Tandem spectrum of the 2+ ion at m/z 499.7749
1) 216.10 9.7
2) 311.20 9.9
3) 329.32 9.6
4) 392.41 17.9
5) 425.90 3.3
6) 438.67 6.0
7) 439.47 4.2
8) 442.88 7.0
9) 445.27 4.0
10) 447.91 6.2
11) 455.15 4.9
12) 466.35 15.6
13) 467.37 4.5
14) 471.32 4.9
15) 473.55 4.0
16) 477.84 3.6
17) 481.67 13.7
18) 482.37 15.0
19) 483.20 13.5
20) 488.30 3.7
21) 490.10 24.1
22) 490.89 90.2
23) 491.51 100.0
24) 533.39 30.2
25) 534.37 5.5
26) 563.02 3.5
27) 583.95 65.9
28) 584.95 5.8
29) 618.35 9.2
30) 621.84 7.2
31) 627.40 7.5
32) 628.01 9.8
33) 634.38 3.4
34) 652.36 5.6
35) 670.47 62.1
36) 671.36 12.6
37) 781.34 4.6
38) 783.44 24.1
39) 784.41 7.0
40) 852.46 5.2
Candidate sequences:
- NTIHPAFAK (very high, 99%)
PTMs: none; Calculated mass: 997.5345 Da; Explained intensity: 49%; Cleavages seen: 7 of 8; Order taken from the database: P5-A6
Fragment matches: {"b2": 216.10, "b3-H2O": 311.20, "b3": 329.32, "y7²⁺": 392.41, "y8²⁺": 442.88, "b4": 466.35, "b4 isotope": 467.37, "prec-H2O²⁺": 490.89, "y5": 533.39, "y5 isotope": 534.37, "b6": 634.38, "y6": 670.47, "y6 isotope": 671.36, "b7": 781.34, "y7": 783.44, "y7 isotope": 784.41, "b8": 852.46}

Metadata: Organisms in this study: Bathymodiolus thermophilus and Bathymodiolus azoricus. Sample conditions: material: gill tissue. For digestion, trypsin was used. The fragment scans are low resolution (about ±0.5 m/z).